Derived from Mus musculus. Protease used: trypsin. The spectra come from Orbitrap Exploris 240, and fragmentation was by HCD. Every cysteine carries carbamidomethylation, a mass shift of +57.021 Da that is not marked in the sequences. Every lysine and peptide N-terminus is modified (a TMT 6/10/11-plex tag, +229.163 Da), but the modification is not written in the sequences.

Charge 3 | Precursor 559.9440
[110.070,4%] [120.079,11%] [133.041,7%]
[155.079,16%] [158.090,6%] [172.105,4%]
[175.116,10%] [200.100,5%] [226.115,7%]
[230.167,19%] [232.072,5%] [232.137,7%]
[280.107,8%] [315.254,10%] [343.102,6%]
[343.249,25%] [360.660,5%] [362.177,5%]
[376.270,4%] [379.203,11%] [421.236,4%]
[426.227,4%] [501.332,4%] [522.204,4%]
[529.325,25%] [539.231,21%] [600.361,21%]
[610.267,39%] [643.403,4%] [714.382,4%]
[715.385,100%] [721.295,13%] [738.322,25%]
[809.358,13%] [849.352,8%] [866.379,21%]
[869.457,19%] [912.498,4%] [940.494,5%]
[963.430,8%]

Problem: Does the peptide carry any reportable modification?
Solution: No modification to report.

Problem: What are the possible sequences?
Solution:
#1 LWADPGAQACFGR, probability 0.99

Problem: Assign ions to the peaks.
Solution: y1 175.116, y2 232.137, y3 379.203, y4 539.231, y5 610.267, y6 738.322, y7 809.358, y8 866.379, y9 963.430, b1 343.249, b2 529.325, b3 600.361, b4 715.385, b6 869.457, b7 940.494, y1-NH3 158.090, y3-NH3 362.177, y4-NH3 522.204, y6-NH3 721.295, y8-NH3 849.352, a1 315.254, a2 501.332, a7 912.498, internal PG 155.079, internal AQ-CO 172.105, internal AQ 200.100, internal PGA 226.115, internal AC 232.072, immonium F 120.079, immonium C(cam) 133.041, whole tag 230.167

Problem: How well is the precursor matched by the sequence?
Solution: That is an error of -11.6 ppm, since the calculated m/z is 559.9505.

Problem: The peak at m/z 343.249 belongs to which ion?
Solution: You are looking at b1 at m/z 343.249, which corresponds to the first residue (L), charge 1+.

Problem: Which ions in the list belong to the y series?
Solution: y1, y2, y3, y4, y5, y6, y7, y8 and y9.